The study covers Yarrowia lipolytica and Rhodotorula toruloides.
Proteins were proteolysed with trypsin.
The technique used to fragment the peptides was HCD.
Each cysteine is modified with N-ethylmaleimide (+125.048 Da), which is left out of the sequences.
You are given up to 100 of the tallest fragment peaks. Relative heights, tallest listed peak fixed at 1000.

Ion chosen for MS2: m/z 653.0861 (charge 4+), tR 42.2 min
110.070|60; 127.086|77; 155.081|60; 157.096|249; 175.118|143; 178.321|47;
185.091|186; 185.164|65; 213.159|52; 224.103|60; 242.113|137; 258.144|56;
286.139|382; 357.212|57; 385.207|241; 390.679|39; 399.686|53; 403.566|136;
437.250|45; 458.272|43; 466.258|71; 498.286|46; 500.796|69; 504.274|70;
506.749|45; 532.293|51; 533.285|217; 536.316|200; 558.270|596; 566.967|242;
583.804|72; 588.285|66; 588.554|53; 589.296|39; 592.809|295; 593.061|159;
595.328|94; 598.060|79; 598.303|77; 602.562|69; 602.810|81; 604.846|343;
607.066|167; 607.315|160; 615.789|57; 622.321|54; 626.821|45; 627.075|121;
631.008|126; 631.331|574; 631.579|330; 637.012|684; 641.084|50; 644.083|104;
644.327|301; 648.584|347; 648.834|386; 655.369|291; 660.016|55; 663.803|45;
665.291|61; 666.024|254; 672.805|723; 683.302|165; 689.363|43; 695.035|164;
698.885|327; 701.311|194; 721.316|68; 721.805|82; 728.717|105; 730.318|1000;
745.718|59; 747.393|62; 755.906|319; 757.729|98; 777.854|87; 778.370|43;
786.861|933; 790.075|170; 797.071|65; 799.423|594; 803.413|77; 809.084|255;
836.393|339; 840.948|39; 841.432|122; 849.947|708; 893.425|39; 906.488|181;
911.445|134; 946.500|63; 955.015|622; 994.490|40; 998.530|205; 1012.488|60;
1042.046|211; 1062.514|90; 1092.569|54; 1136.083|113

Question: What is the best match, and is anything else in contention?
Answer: {"SPGPSTSSPLTSNSTHASSLVRPSVR": "99%"}

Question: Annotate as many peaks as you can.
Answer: 849.947 [y16^2] | 637.012 [y18^3] | 955.015 [y18^2] | 799.423 [y15^2] | 631.331 [y25^4] | 648.834 [parent-17^4] | 286.139 [internal PST] | 648.584 [parent-18^4] | 604.846 [y11^2] | 631.579 [y25^4 iso1] | 698.885 [y13^2] | 755.906 [y14^2] | 592.809 [y23^4] | 655.369 [y12^2] | 809.084 [y24^3] | 666.024 [y19^3] | 157.096 [a2] | 566.967 [y16^3] | 385.207 [internal SSPL] | 533.285 [y15^3] | 1042.046 [y20^2] | 998.530 [y19^2] | 536.316 [y10^2] | 701.311 [b8] | 185.091 [b2] | 906.488 [y17^2] | 790.075 [y23^3] | 607.066 [y24^4] | 683.302 [b8-18] | 695.035 [y20^3] | 607.315 [y24^4 iso1] | 593.061 [y23^4 iso1] | 175.118 [y1] | 242.113 [b3] | 403.566 [y11^3] | 911.445 [b10] | 841.432 [y25^3] | 1136.083 [y22^2] | 728.717 [y21^3] | 757.729 [y22^3] | 127.086 [internal PG-28] | 466.258 [y13^3] | 504.274 [y14^3] | 500.796 [y9^2] | 185.164 [internal LV-28] | 946.500 [y18-17^2] | 747.393 [y14-17^2] | 155.081 [internal PG] | 224.103 [b3-18] | 1012.488 [b11] | 110.070 [immonium H] | 1092.569 [y21^2] | 213.159 [internal LV] | 437.250 [y12^3] | 458.272 [y4] | 994.490 [b11-18] | 840.948 [y16-18^2]